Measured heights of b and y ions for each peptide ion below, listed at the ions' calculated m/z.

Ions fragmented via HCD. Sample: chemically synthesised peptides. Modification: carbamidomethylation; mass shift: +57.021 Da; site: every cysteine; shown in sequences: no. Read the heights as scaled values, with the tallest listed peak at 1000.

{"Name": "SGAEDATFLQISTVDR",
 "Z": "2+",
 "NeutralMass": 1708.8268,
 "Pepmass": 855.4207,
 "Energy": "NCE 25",
 "Mz": [145.061, 175.119, 216.098, 290.146, 345.140, 389.214, 460.167, 490.262, 531.205, 577.294, 590.322, 632.252, 690.378, 747.875, 779.321, 783.394, 818.437, 892.405, 931.521, 1020.463, 1078.589, 1133.547, 1179.637, 1220.579, 1250.674, 1321.627, 1365.701, 1420.695, 1494.743, 1535.722, 1565.781],
 "I": [58, 115, 217, 223, 236, 122, 274, 308, 265, 939, 8, 297, 655, 38, 219, 22, 1000, 214, 991, 174, 916, 182, 830, 53, 284, 6, 306, 10, 55, 7, 4],
 "ion": ["b2", "y1", "b3", "y2", "b4", "y3", "b5", "y4", "b6", "y5", "y10++", "b7", "y6", "y13++", "b8", "y14++", "y7", "b9", "y8", "b10", "y9", "b11", "y10", "b12", "y11", "b13", "y12", "b14", "y13", "b15", "y14"]}

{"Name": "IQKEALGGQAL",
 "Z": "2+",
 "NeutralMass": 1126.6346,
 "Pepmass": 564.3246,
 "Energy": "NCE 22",
 "Mz": [132.102, 203.139, 242.150, 331.198, 370.245, 388.219, 445.241, 463.259, 498.777, 499.287, 507.783, 558.325, 570.325, 629.362, 683.409, 740.430, 758.404, 797.452, 886.499, 925.510, 996.547, 1014.558],
 "I": [63, 296, 497, 49, 51, 53, 304, 409, 1000, 391, 198, 192, 194, 56, 452, 94, 92, 44, 706, 300, 94, 131],
 "ion": ["y1", "y2", "b2", "y3", "b3", "y4", "y5", "b9++", "b10++", "b4", "y10++", "y6", "b5", "y7", "b6", "b7", "y8", "b8", "y9", "b9", "b10", "y10"]}

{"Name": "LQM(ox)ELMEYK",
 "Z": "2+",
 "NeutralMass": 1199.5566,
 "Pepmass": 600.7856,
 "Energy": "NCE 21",
 "Mz": [147.113, 242.150, 310.176, 389.185, 439.219, 480.214, 518.228, 544.244, 570.259, 631.312, 683.343, 762.352, 812.386, 891.395, 959.421, 1054.458, 1087.480],
 "I": [94, 773, 262, 91, 132, 59, 68, 458, 162, 87, 93, 57, 182, 99, 1000, 48, 27],
 "ion": ["y1", "b2", "y2", "b3", "y3", "y7++", "b4", "y8++", "y4", "b5", "y5", "b6", "y6", "b7", "y7", "b8", "y8"]}

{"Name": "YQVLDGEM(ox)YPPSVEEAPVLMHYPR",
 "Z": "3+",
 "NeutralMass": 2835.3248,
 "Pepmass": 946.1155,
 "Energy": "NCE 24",
 "Mz": [175.119, 272.172, 286.651, 292.129, 391.198, 435.235, 504.282, 506.773, 542.292, 572.294, 619.309, 671.335, 703.334, 805.373, 812.911, 816.419, 861.438, 942.969, 952.408, 1012.540, 1016.487, 1081.008, 1083.577, 1109.519, 1115.471, 1167.032, 1212.619, 1223.574, 1273.109, 1341.662, 1440.730, 1495.677, 1624.815, 1721.868],
 "I": [20, 74, 17, 654, 431, 34, 87, 165, 64, 58, 114, 38, 83, 47, 68, 19, 1000, 214, 47, 295, 143, 65, 63, 310, 116, 380, 49, 302, 276, 52, 29, 23, 39, 61],
 "ion": ["y1", "y2", "y4++", "b2", "b3", "y3", "b4", "y8++", "y9++", "y4", "b5", "y11++", "y5", "b7", "y14++", "y6", "y15++", "y16++", "b8", "y8", "y17++", "y18++", "y9", "y19++", "b9", "y20++", "y10", "y21++", "y22++", "y11", "y12", "b13", "y14", "y15"]}

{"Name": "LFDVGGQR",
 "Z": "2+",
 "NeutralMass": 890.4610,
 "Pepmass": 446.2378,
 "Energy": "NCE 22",
 "Mz": [175.119, 258.648, 261.160, 303.178, 316.162, 360.199, 376.187, 389.696, 417.220, 475.255, 516.289, 532.277, 589.298, 631.316, 717.357, 778.384],
 "I": [10, 2, 277, 5, 5, 39, 221, 43, 368, 34, 199, 10, 2, 1000, 2, 185],
 "ion": ["y1", "y5++", "b2", "y2", "y6++", "y3", "b3", "y7++", "y4", "b4", "y5", "b5", "b6", "y6", "b7", "y7"]}

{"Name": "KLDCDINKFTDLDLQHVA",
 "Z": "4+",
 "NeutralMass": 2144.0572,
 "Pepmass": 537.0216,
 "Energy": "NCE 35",
 "Mz": [189.123, 242.186, 284.166, 316.639, 326.182, 357.213, 454.241, 505.272, 517.244, 567.325, 567.784, 618.308, 632.271, 675.822, 682.352, 732.364, 745.355, 789.877, 859.398, 987.493],
 "I": [102, 123, 187, 45, 680, 178, 398, 45, 66, 437, 160, 148, 636, 1000, 485, 87, 228, 202, 157, 107],
 "ion": ["y2", "b2", "y5++", "b5++", "y3", "b3", "y4", "y13+++", "b4", "y5", "b9++", "b10++", "b5", "b11++", "y6", "b12++", "b6", "b13++", "b7", "b8"]}

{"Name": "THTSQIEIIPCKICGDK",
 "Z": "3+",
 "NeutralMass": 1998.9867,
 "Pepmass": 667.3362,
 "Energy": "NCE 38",
 "Mz": [147.113, 239.114, 262.140, 278.130, 319.161, 334.672, 340.162, 399.193, 427.194, 440.704, 479.192, 489.231, 555.252, 592.276, 668.336, 720.371, 797.379, 880.402, 910.463, 977.454, 1090.538, 1203.622],
 "I": [158, 594, 63, 52, 108, 17, 196, 28, 67, 61, 614, 271, 505, 338, 393, 242, 778, 222, 178, 1000, 104, 26],
 "ion": ["y1", "b2", "y2", "b5++", "y3", "b6++", "b3", "b7++", "b4", "y7++", "y4", "y8++", "b5", "y5", "b6", "y6", "b7", "y7", "b8", "y8", "y9", "y10"]}

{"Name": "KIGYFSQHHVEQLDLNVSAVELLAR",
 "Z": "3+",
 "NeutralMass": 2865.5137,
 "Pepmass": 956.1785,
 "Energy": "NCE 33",
 "Mz": [175.119, 242.186, 246.156, 299.208, 359.240, 462.271, 472.324, 549.778, 599.312, 601.367, 609.340, 663.833, 700.435, 727.862, 771.472, 784.404, 824.430, 841.918, 858.504, 898.460, 953.523, 955.481, 957.573, 961.489, 1005.016, 1022.053, 1071.616, 1098.548, 1129.598, 1184.700, 1197.616, 1203.132, 1299.727, 1313.175, 1326.659, 1412.811],
 "I": [283, 79, 73, 42, 85, 43, 199, 232, 155, 193, 28, 178, 194, 311, 240, 122, 48, 481, 1000, 128, 64, 141, 309, 275, 45, 43, 437, 87, 56, 246, 68, 39, 227, 96, 50, 67],
 "ion": ["y1", "b2", "y2", "b3", "y3", "b4", "y4", "b9++", "b10++", "y5", "b5", "b11++", "y6", "b12++", "y7", "b13++", "b7", "b14++", "y8", "b15++", "y17++", "b16++", "y9", "b8", "b17++", "y18++", "y10", "b9", "y20++", "y11", "b10", "y21++", "y12", "y23++", "b11", "y13"]}

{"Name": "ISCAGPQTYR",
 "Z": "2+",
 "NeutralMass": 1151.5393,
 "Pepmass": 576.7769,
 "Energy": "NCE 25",
 "Mz": [175.119, 201.123, 332.674, 338.182, 361.154, 361.185, 396.704, 432.191, 439.230, 476.719, 489.213, 520.235, 567.289, 586.265, 664.341, 714.324, 721.363, 792.400, 815.372, 952.431, 978.435, 1039.463],
 "I": [52, 196, 20, 76, 115, 23, 12, 132, 98, 877, 70, 361, 17, 3, 444, 21, 1000, 643, 9, 370, 7, 325],
 "ion": ["y1", "b2", "y5++", "y2", "b3", "y6++", "y7++", "b4", "y3", "y8++", "b5", "y9++", "y4", "b6", "y5", "b7", "y6", "y7", "b8", "y8", "b9", "y9"]}

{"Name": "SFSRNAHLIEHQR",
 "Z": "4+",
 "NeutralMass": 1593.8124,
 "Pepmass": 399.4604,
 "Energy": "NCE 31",
 "Mz": [175.119, 220.622, 303.178, 311.507, 341.685, 398.227, 400.694, 425.234, 440.236, 454.245, 457.236, 466.757, 478.241, 503.267, 513.778, 569.279, 578.299, 592.284, 663.321, 682.363, 795.447, 800.380],
 "I": [1000, 212, 485, 74, 154, 176, 155, 38, 600, 502, 236, 194, 56, 267, 46, 729, 61, 93, 121, 626, 206, 72],
 "ion": ["y1", "y3++", "y2", "y7+++", "y5++", "y6++", "b7++", "y10+++", "y3", "y11+++", "b8++", "y7++", "b4", "y12+++", "b9++", "y4", "b10++", "b5", "b6", "y5", "y6", "b7"]}

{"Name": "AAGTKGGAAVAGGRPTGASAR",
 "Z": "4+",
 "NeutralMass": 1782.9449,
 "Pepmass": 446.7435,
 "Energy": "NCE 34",
 "Mz": [143.081, 175.119, 200.103, 246.156, 301.151, 330.177, 333.188, 343.185, 408.227, 408.228, 436.738, 461.247, 465.249, 486.267, 495.274, 500.768, 543.289, 547.964, 550.302, 562.294, 571.643, 585.821, 614.326, 649.850, 659.347, 678.361, 685.363, 784.431],
 "I": [37, 85, 14, 14, 15, 51, 16, 17, 16, 16, 57, 38, 586, 29, 41, 1000, 91, 27, 149, 30, 28, 59, 104, 43, 204, 270, 220, 36],
 "ion": ["b2", "y1", "b3", "y2", "b4", "y7++", "y3", "b9++", "b15+++", "y8++", "y9++", "y5", "y10++", "b6", "y17+++", "y11++", "b7", "y19+++", "y12++", "y6", "y20+++", "y13++", "b8", "y15++", "y7", "y16++", "b9", "b10"]}